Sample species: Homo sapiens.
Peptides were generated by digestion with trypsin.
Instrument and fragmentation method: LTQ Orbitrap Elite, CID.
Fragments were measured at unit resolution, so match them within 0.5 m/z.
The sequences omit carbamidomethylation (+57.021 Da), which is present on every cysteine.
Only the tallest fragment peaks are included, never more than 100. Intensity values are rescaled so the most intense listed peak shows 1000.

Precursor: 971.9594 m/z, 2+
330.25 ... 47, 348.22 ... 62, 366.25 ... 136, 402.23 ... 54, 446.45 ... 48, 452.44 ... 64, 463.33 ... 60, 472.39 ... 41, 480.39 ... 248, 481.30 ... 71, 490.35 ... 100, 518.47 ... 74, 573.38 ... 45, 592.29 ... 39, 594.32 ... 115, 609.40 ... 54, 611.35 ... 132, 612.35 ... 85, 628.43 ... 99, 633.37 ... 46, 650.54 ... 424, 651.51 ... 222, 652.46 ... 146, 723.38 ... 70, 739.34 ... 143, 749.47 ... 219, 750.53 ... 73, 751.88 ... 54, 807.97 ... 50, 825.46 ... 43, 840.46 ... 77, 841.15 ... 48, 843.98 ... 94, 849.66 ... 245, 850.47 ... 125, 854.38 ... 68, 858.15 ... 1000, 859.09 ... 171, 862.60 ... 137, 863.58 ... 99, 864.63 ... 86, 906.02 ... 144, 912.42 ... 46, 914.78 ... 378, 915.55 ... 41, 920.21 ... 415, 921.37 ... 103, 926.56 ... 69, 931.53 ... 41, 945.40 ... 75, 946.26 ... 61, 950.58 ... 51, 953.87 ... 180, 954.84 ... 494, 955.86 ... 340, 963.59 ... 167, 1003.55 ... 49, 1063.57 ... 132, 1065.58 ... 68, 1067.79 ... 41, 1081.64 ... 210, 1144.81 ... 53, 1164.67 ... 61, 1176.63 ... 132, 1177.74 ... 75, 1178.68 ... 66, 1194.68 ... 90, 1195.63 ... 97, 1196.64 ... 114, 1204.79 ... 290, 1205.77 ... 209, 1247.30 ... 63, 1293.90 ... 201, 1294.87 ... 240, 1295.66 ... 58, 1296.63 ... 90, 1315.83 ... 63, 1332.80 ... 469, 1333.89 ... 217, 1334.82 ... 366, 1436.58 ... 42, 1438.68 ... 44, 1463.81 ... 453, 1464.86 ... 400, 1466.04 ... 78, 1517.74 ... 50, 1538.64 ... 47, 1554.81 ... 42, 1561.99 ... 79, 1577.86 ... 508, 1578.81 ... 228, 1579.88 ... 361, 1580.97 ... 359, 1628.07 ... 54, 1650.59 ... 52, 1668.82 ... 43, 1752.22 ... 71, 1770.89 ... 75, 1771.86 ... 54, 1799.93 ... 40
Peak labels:
366.25 b3
452.44 a4
463.33 b4-NH3
472.39 y4-H2O
480.39 b4
481.30 b4 iso1
490.35 y4
594.32 b5-NH3
611.35 b5
633.37 y5-NH3
650.54 y5
651.51 y5 iso1
739.34 b6
749.47 y6
750.53 y6 iso1
858.15 y15++
862.60 y7
914.78 y16++
1063.57 b10-H2O
1081.64 b10
1176.63 b11-H2O
1194.68 b11
1204.79 y11
1205.77 y11 iso1
1315.83 y12-NH3
1332.80 y12
1333.89 y12 iso1
1463.81 y13
1464.86 y13 iso1
1554.81 b14
1577.86 y14
1578.81 y14 iso1
Candidate: DLHNMQN[-17.0265]GSTLVCTLTR
Assignment confidence: likely
Neutral mass: 1941.904 Da